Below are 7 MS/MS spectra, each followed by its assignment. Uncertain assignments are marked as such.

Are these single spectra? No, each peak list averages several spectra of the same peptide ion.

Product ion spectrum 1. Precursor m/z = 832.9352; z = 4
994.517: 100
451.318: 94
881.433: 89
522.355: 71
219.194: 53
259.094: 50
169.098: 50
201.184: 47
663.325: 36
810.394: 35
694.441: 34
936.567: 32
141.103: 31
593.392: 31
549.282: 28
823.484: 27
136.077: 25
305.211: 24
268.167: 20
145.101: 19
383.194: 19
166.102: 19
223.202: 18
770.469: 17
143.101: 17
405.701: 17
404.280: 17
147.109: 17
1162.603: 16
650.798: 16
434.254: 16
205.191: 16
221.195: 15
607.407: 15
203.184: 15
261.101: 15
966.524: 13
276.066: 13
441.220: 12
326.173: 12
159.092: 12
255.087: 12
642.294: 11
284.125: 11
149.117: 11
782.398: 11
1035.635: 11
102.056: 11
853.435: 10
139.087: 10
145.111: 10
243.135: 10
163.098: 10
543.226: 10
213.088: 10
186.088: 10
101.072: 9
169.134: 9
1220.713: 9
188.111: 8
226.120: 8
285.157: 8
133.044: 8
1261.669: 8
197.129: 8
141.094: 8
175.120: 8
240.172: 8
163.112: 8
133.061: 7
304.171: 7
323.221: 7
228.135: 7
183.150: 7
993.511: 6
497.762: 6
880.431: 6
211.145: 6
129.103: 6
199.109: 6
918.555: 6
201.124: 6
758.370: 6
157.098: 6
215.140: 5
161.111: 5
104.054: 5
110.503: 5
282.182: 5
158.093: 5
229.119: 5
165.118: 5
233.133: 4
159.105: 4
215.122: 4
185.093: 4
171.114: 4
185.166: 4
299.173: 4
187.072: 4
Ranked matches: {"(itraq8)-EN(deam)NFALPAVN(deam)C(cam)VGTDSINAVLETAAK(itraq8)": "70%", "(itraq8)-EN(deam)NFALPAVNC(cam)VGTDSIN(deam)AVLETAAK(itraq8)": "20%", "(itraq8)-ENN(deam)FALPAVN(deam)C(cam)VGTDSINAVLETAAK(itraq8)": "5%"}
The peaks do not settle the modification site.
Assigned peaks, assuming the first:
imm(E): 102.06
imm(C(cam)): 133.04
internal-PAV: 268.17
internal-ALP: 282.18
internal-NAV: 285.16
internal-INA: 299.17
intact tag: 305.21
internal-PAVN(deam): 383.19
b(1): 434.25
y(1): 451.32
y(2): 522.36
internal-PAVN(deam)C(cam): 543.23
b(2): 549.28
y(3): 593.39
internal-PAVN(deam)C(cam)V: 642.29
b(3): 663.33
y(4): 694.44
a(4): 782.40
b(4): 810.39
y(5): 823.48
a(5): 853.44
b(5): 881.43
y(6)-H2O: 918.56
y(6): 936.57
a(6): 966.52
b(6): 994.52
y(7): 1035.64
b(8): 1162.60
y(9): 1220.71
b(9): 1261.67

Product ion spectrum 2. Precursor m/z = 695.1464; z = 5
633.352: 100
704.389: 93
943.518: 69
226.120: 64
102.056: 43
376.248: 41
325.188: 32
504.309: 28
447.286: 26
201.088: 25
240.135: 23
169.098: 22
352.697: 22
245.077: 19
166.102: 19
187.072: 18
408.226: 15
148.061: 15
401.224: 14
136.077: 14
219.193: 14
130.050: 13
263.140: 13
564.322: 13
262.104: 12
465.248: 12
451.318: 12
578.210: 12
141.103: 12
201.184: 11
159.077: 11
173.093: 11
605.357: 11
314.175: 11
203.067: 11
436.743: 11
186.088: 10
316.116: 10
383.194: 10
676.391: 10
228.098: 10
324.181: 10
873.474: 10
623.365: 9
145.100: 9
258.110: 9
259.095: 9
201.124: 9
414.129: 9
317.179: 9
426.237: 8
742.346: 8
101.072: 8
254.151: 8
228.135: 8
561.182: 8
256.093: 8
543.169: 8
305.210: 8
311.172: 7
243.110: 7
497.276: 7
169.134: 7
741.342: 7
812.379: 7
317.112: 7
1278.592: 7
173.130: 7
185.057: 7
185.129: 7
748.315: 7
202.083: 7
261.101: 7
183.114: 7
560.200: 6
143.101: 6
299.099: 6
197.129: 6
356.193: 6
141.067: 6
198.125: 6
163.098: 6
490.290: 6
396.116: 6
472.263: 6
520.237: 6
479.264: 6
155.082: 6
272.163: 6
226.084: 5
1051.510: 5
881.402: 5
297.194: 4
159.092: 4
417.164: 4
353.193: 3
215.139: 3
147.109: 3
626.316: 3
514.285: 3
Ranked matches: {"(itraq8)-AAGEAPAAPQVTAEDASASLAELLNAGLGGSDNE": "90%"}
Chemical formula: C138[13C]7H235N40[15N]O57; Calculated monoisotopic mass: 3470.6956 Da
Assigned peaks:
imm(Q): 101.07
imm(E): 102.06
y(1)-H2O: 130.05
y(1): 148.06
internal-GGS: 202.08
internal-GLG: 228.14
internal-APA: 240.14
internal-NAG: 243.11
y(2)-NH3: 245.08
internal-VTA-H2O: 254.15
internal-AGE: 258.11
y(2): 262.10
internal-VTA: 272.16
internal-SDN-H2O: 299.10
intact tag: 305.21
internal-APAA: 311.17
internal-LAE: 314.18
internal-AED: 316.12
internal-SDN: 317.11
internal-PQV: 325.19
internal-LNAG: 356.19
b(1): 376.25
internal-TAED: 417.16
internal-PQVT: 426.24
b(2): 447.29
internal-PAAPQ: 465.25
internal-PQVTA: 497.28
b(3): 504.31
y(6)-H2O: 560.20
y(6)-NH3: 561.18
internal-PAAPQV: 564.32
y(6): 578.21
a(4): 605.36
internal-PQVTAE: 626.32
b(4): 633.35
a(5): 676.39
b(5): 704.39
y(8): 748.32
b(8): 943.52

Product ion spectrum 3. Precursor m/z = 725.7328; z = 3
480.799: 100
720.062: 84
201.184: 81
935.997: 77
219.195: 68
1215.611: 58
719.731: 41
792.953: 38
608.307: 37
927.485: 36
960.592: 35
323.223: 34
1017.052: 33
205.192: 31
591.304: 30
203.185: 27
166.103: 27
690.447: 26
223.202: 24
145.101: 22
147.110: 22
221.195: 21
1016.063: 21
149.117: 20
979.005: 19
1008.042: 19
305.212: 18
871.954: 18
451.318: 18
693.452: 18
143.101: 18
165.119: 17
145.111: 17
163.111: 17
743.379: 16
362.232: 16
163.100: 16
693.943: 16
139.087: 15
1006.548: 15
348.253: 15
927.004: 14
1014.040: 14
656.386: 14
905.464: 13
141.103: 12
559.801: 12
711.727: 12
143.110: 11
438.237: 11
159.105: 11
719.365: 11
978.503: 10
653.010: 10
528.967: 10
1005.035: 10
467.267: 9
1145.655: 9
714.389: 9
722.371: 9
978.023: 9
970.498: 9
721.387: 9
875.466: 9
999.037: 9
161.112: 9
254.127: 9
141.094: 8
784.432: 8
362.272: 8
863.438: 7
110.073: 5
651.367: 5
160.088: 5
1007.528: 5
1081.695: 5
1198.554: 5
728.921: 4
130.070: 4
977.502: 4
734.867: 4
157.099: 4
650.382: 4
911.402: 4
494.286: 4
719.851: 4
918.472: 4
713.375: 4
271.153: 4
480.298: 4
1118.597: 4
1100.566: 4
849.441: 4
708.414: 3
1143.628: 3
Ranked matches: {"(itraq8)-GGGNERPQN(deam)NRPAAK(itraq8)": "98%"}
Chemical formula: C76[13C]14H151N31[15N]2O29; Calculated monoisotopic mass: 2174.1766 Da
Assigned peaks:
intact tag: 305.21
b(1): 362.23
b(6)++: 438.24
y(1): 451.32
y(6)++: 480.80
b(9)++: 608.31
y(4): 690.45
b(5): 719.37
p-H2O+++: 719.73
p-NH3+++: 720.06
y(10)++: 728.92
b(11)-NH3++: 734.87
b(11)++: 743.38
y(11)-H2O++: 784.43
b(6): 875.47
y(6): 960.59
b(9): 1215.61

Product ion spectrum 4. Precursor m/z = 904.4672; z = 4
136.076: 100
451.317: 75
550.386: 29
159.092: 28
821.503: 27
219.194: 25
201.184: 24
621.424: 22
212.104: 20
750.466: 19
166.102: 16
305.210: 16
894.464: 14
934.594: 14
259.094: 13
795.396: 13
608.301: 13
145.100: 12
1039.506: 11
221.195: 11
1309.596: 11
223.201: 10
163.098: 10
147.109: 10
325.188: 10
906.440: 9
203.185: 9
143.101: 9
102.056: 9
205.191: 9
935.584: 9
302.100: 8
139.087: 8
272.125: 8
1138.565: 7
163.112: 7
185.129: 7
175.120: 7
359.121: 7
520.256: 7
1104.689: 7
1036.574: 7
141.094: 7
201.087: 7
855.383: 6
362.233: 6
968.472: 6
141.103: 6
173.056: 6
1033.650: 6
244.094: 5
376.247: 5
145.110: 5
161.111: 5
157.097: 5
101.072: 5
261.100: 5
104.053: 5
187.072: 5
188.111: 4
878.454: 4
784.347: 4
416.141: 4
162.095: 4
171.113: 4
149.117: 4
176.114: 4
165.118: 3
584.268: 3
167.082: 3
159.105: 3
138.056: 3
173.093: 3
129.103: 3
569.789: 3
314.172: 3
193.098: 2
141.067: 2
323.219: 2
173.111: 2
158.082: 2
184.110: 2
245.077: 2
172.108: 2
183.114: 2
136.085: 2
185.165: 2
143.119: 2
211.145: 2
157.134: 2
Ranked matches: {"(itraq8)-GM(ox)NTAVGDEGGYAPN(deam)LGSNAEALAVIAEAVK(itraq8)": "45%", "(itraq8)-GM(ox)NTAVGDEGGYAPNLGSN(deam)AEALAVIAEAVK(itraq8)": "40%"}
The peaks do not settle the modification site.
Assigned peaks, assuming the first:
imm(E): 102.06
imm(M): 104.05
internal-VG-CO: 129.10
imm(Y): 136.08
internal-AV-CO: 143.12
internal-TA-CO: 145.10
internal-VG: 157.10
internal-AL-CO: 157.13
internal-AV: 171.11
internal-GD: 173.06
internal-TA: 173.09
internal-AL: 185.13
internal-EG: 187.07
internal-AE: 201.09
internal-EGG: 244.09
internal-DE: 245.08
internal-VGD: 272.13
internal-GDE: 302.10
intact tag: 305.21
internal-EAL: 314.17
internal-GDEG: 359.12
b(1): 362.23
y(1): 451.32
y(2): 550.39
internal-PN(deam)LGSN: 584.27
y(3): 621.42
y(4): 750.47
b(5): 795.40
y(5): 821.50
b(6): 894.46
y(6): 934.59
y(6) isotope: 935.58
y(7): 1033.65
y(18)++: 1036.57
y(8): 1104.69
b(11): 1309.60

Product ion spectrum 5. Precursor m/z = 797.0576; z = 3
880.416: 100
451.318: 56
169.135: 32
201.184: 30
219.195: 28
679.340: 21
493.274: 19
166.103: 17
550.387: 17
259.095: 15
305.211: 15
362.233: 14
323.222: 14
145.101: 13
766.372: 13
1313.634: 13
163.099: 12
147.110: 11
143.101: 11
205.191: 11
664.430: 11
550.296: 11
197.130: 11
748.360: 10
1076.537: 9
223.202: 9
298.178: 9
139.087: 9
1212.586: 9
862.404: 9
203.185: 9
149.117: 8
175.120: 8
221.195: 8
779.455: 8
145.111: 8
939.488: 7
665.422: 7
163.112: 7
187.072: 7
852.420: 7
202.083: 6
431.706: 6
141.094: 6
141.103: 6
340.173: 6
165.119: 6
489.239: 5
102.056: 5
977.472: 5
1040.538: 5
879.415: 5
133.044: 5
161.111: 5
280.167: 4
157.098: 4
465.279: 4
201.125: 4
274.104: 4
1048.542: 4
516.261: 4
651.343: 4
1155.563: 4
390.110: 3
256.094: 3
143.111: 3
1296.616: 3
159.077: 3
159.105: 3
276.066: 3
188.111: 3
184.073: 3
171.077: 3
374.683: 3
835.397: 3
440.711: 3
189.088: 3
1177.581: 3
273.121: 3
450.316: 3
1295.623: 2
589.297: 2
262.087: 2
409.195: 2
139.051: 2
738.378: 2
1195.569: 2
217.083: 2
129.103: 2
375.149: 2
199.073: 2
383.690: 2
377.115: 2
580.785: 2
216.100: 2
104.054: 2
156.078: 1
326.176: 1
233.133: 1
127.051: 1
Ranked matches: {"(itraq8)-GMGESNPVTGN(deam)TC(cam)DNVK(itraq8)": "99%"}
Chemical formula: C83[13C]14H161N27[15N]2O36S2; Calculated monoisotopic mass: 2388.1511 Da
Assigned peaks:
imm(E): 102.06
imm(M): 104.05
imm(C(cam)): 133.04
internal-TG: 159.08
internal-PV-CO: 169.14
internal-SN-H2O: 184.07
internal-GE: 187.07
internal-ES-CO: 189.09
internal-PV: 197.13
internal-ES-H2O: 199.07
internal-VT: 201.13
internal-SN: 202.08
internal-ES: 217.08
internal-GES-H2O: 256.09
internal-TC(cam): 262.09
internal-GES: 274.10
internal-C(cam)D: 276.07
internal-PVT-H2O: 280.17
internal-PVT: 298.18
intact tag: 305.21
b(1): 362.23
internal-TGN(deam)T: 375.15
internal-N(deam)TC(cam): 377.12
internal-C(cam)DN: 390.11
y(1): 451.32
a(2): 465.28
b(2): 493.27
b(3): 550.30
y(2): 550.39
a(4): 651.34
y(3): 664.43
b(4): 679.34
a(5): 738.38
b(5)-H2O: 748.36
b(5): 766.37
y(4): 779.46
a(6): 852.42
b(6)-H2O: 862.40
b(6): 880.42
y(5): 939.49
b(7): 977.47
y(6): 1040.54
a(8): 1048.54
b(8): 1076.54
y(7): 1155.56
b(9): 1177.58
y(8)-NH3: 1195.57
y(8): 1212.59
y(9)-H2O: 1295.62
y(9)-NH3: 1296.62
y(9): 1313.63

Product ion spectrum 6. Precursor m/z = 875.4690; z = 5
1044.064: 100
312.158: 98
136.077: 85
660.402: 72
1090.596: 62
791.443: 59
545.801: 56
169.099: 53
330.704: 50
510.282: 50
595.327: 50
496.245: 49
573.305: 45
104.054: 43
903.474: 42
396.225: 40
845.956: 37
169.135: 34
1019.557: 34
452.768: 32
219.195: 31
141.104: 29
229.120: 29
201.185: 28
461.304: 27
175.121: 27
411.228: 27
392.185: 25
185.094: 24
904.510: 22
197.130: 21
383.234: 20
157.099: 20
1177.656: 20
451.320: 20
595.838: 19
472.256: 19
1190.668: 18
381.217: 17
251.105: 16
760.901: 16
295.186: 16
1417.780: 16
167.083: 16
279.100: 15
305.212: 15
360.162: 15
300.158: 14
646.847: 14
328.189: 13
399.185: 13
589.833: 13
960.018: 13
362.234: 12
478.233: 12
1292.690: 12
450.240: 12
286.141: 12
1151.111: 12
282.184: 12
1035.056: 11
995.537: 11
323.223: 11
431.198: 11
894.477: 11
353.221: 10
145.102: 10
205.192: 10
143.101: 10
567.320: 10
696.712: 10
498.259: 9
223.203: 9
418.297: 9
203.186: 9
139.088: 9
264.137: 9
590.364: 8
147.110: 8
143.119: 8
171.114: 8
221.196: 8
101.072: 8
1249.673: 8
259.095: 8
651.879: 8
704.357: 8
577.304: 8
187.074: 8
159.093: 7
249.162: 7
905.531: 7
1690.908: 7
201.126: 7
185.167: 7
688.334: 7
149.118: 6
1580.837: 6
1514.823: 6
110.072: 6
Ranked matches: {"(itraq8)-GVQAMLDAVIDYLPSPVDVPAINGILDDGK(itraq8)DTPAER": "99%"}
Chemical formula: C179[13C]14H314N48[15N]2O62S; Calculated monoisotopic mass: 4372.3086 Da
Assigned peaks:
imm(Q): 101.07
imm(M): 104.05
imm(Y): 136.08
y(1): 175.12
internal-PAI: 282.18
internal-DAV: 286.14
internal-LDA: 300.16
intact tag: 305.21
internal-PVD: 312.16
internal-VID: 328.19
internal-MLD: 360.16
b(1): 362.23
internal-PSPV: 381.22
internal-IDY: 392.19
internal-PAIN: 396.23
internal-SPVD: 399.19
internal-PVDV: 411.23
internal-AMLD: 431.20
b(2): 461.30
y(4): 472.26
internal-PSPVD: 496.25
y(5): 573.31
y(9)++: 646.85
b(4): 660.40
y(6): 688.33
y(10)++: 704.36
y(11)++: 760.90
b(5): 791.44
y(13)++: 845.96
y(14)-NH3++: 894.48
b(7): 1019.56
y(17)-NH3++: 1035.06
b(8): 1090.60
y(8): 1177.66
y(9): 1292.69
b(11): 1417.78
b(12): 1580.84
y(13): 1690.91

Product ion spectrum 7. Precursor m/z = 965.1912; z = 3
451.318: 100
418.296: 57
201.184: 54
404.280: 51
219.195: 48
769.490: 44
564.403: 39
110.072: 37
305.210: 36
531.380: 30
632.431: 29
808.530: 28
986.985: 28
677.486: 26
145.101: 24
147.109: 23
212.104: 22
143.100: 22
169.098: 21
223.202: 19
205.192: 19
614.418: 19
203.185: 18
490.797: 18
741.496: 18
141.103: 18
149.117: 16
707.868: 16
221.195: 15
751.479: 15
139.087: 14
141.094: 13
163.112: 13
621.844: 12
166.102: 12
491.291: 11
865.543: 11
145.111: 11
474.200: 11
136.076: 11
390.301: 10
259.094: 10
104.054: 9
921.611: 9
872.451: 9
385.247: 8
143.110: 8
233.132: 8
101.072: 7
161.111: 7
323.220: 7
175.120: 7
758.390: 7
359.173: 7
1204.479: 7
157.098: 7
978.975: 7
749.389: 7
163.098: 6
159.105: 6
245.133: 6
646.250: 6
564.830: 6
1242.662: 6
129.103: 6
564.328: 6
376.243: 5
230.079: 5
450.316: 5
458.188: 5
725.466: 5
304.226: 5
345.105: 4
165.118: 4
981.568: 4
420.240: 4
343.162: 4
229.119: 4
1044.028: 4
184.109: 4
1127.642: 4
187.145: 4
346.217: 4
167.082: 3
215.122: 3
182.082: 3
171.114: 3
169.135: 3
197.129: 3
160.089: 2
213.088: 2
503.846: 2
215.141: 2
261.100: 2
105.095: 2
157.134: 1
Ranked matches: {"(itraq8)-IITHPNFN(deam)GN(deam)TLDNDIMLIK(itraq8)": "85%", "(itraq8)-IITHPN(deam)FNGN(deam)TLDNDIMLIK(itraq8)": "10%"}
The peaks do not settle the modification site.
Chemical formula: C115[13C]14H209N31[15N]2O39S; Calculated monoisotopic mass: 2892.5517 Da
Assigned peaks, assuming the first:
imm(M): 104.05
imm(H): 110.07
internal-PN-CO: 184.11
internal-IT-CO: 187.15
internal-IT-H2O: 197.13
internal-PN: 212.10
internal-IT: 215.14
internal-LD: 229.12
internal-DN: 230.08
internal-IM: 245.13
intact tag: 305.21
internal-LDN: 343.16
internal-DND: 345.11
internal-PNF: 359.17
b(4)-H2O++: 376.24
b(4)++: 385.25
a(1): 390.30
b(1): 418.30
y(1): 451.32
internal-LDND: 458.19
internal-PNFN(deam): 474.20
b(6)++: 490.80
b(6)++ isotope: 491.29
b(2): 531.38
b(7)++: 564.33
y(2): 564.40
b(7)++ isotope: 564.83
b(3)-H2O: 614.42
b(8)++: 621.84
b(3): 632.43
internal-PNFN(deam)GN(deam): 646.25
y(3): 677.49
b(10)++: 707.87
a(4): 741.50
b(11)-H2O++: 749.39
b(4)-H2O: 751.48
b(11)++: 758.39
b(4): 769.49
y(4): 808.53
b(13)++: 872.45
y(5): 921.61
b(15)++: 986.99
b(7): 1127.64
b(8): 1242.66

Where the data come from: The biological material was derived from Escherichia coli. Spectra were acquired by HCD fragmentation.